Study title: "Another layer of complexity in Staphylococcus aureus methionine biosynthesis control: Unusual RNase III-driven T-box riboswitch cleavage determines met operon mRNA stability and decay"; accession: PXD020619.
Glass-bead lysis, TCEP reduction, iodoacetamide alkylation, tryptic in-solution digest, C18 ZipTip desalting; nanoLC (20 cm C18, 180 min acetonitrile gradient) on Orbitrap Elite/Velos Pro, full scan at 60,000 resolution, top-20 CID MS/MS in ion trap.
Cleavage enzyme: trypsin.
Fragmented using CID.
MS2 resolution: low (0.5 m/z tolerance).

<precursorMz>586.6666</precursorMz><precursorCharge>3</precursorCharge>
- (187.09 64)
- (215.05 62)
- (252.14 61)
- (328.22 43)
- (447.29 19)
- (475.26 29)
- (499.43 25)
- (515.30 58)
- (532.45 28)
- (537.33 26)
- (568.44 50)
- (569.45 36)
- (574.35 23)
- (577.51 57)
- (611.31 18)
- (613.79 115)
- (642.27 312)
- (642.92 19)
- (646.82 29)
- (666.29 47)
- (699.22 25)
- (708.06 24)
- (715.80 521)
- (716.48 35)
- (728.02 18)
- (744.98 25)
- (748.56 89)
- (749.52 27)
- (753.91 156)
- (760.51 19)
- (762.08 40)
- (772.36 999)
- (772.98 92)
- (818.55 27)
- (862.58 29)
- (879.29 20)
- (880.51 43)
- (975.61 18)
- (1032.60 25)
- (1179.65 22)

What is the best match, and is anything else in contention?
1) TLLFGPMK(+8)PVGLEDPK(+8): 99%

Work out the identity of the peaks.
187.09 a2, 215.05 b2, 252.14 y2, 328.22 b3, 475.26 b4, 613.79 y11++, 642.27 y12++, 666.29 y6, 715.80 y13++, 744.98 b14-H2O++, 753.91 b14++, 772.36 y14++, 862.58 y8

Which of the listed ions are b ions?
b2, b3, b4 and b14.

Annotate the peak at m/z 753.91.
mz=753.91; ion=b14++; description=the first 14 residues (TLLFGPMKPVGLED), charge 2+

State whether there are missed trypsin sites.
None.

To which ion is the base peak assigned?
The peak at m/z 772.36 belongs to y14++, i.e. the last 14 residues (LFGPMKPVGLEDPK), charge 2+.